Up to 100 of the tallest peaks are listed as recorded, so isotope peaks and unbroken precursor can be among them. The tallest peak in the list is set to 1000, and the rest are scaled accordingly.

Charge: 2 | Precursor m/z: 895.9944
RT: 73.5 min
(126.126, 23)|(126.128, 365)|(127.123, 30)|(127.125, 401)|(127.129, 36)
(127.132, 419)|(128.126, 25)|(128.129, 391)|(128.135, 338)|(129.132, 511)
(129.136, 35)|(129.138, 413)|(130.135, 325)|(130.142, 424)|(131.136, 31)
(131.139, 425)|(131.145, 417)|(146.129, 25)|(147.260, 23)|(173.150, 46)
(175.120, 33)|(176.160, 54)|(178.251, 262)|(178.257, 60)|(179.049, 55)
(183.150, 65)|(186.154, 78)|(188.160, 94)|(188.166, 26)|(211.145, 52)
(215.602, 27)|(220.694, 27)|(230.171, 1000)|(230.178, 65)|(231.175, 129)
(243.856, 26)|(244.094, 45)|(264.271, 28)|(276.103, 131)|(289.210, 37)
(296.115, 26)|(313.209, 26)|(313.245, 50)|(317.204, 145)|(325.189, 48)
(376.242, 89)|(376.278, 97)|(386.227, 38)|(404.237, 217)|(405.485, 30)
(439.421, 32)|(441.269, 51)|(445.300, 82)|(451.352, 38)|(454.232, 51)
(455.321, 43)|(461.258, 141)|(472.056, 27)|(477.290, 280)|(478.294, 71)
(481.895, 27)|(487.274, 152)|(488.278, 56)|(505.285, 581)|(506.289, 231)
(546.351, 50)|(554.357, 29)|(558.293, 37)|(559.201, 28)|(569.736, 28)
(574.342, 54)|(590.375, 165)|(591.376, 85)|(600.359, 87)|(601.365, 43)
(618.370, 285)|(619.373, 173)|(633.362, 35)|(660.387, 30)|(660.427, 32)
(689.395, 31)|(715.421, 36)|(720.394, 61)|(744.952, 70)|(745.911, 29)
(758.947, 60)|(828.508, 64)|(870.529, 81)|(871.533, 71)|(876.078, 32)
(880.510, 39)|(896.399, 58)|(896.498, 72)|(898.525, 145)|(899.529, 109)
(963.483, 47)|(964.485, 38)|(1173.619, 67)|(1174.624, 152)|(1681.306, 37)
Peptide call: (tmt)-SSTIPINESK(tmt)PC(cam) (confident)
Precursor mass error: +5.2 ppm
Matched intensity: 78%
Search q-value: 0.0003
Source protein: Transcriptional regulator, MerR family (Dhaf_4233, B8FUH0)
Residues: 92-103
Protein's organism: Desulfitobacterium hafniense
Measured neutral mass: 1789.974 Da
Assigned peaks: 179.049 [y1]; 276.103 [y2]; 633.362 [y3]; 720.394 [y4]; 963.483 [y6]; 1173.619 [y8]; 317.204 [b1]; 404.237 [b2]; 505.285 [b3]; 618.370 [b4]; 715.421 [b5]; 828.508 [b6]; 386.227 [b2-H2O]; 487.274 [b3-H2O]; 600.359 [b4-H2O]; 289.210 [a1]; 376.242 [a2]; 477.290 [a3]; 590.375 [a4]; 325.189 [PIN internal]; 454.232 [PINE internal]; 574.342 [ESK(tmt) internal]; 898.525 [PINESK(tmt) internal]; 230.171 [whole tag]; 126.126 [reporter]; 126.128 [reporter]; 127.123 [reporter]; 127.125 [reporter]; 127.129 [reporter]; 127.132 [reporter]; 128.126 [reporter]; 128.129 [reporter]; 128.135 [reporter]; 129.132 [reporter]; 129.136 [reporter]; 129.138 [reporter]; 130.135 [reporter]; 130.142 [reporter]; 131.136 [reporter]; 131.139 [reporter]; 131.145 [reporter]; 231.175 [whole tag isotope]; 478.294 [a3 isotope]; 488.278 [b3-H2O isotope]; 506.289 [b3 isotope]; 591.376 [a4 isotope]; 601.365 [b4-H2O isotope]; 619.373 [b4 isotope]; 899.529 [PINESK(tmt) internal isotope]; 964.485 [y6 isotope]

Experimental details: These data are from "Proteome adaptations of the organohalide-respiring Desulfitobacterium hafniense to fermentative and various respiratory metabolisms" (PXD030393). In terms of species, the sample is from Desulfitobacterium hafniense DCB-2. Recorded for this sample: strain: DCB-2; material: cells; extract: OFF-Gel peptide fraction; fraction: 07. Proteolysis: trypsin. MS/MS on Orbitrap Fusion Lumos, fragmentation by HCD.